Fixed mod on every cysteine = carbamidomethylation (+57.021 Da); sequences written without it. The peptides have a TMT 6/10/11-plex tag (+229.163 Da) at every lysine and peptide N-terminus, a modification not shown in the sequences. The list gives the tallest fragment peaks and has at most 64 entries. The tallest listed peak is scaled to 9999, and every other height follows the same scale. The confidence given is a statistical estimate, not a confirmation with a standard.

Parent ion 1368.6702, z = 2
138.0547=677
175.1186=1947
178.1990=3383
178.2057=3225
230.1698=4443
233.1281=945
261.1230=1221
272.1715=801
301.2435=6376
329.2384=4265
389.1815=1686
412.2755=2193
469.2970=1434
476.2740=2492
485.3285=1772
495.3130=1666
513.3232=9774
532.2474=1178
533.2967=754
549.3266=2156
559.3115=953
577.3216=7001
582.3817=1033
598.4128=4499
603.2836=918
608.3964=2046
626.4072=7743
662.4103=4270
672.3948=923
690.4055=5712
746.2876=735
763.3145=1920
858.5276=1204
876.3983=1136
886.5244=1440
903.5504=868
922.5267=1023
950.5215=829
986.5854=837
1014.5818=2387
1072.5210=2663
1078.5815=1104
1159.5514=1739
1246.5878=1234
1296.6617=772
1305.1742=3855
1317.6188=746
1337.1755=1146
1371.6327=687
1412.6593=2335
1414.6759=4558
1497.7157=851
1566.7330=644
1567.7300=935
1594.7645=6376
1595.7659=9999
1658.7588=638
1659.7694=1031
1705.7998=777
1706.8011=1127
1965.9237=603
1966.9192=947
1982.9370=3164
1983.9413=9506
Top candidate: VM[Oxidation]TIPYQPM[Oxidation]PASSPVICAGGQDR, very high
Mods: oxidation on M2 and oxidation on M9
Formula: C114[13C]4H191N30[15N]O37S3
Monoisotopic mass: 2735.3284 Da
Precursor error: -0.9 ppm
Explained intensity: 68%
Backbone bonds with an ion: 16 of 22
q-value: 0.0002
Taxon: Mus musculus
Precursor neutral mass: 2735.326 Da
Matched peaks:
y1 +R: 175.12
y5: 532.25
y6 +A: 603.28
y7 +C: 763.31
y8 +I: 876.40
y10 +PV: 1072.52
y11 +S: 1159.55
y12 +S: 1246.59
y13 +A: 1317.62
y14 +P: 1414.68
y16 +PM[Oxidation]: 1658.76
b1 +V: 329.24
b2 +M[Oxidation]: 476.27
b3 +T: 577.32
b4 +I: 690.41
b6 +PY: 950.52
b7 +Q: 1078.58
y7-NH3: 746.29
y15-CH4SO: 1497.72
y16-CH4SO: 1594.76
y19-CH4SO: 1982.94
b2-CH4SO: 412.28
b3-CH4SO: 513.32
b3-H2O: 559.31
b4-CH4SO: 626.41
b4-H2O: 672.39
b6-CH4SO: 886.52
b7-CH4SO: 1014.58
a1: 301.24
a3: 549.33
a4: 662.41
a6: 922.53
internal PYQ: 389.18
tag ion: 230.17
y16-CH4SO M+1: 1595.77
y16 M+1: 1659.77

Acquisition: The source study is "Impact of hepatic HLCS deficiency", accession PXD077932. Organism(s): Mus musculus. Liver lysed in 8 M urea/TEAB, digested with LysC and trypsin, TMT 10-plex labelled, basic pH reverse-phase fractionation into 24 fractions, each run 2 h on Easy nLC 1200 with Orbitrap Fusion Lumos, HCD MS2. Digest: trypsin. Instrument: Orbitrap Fusion Lumos; fragmentation: HCD.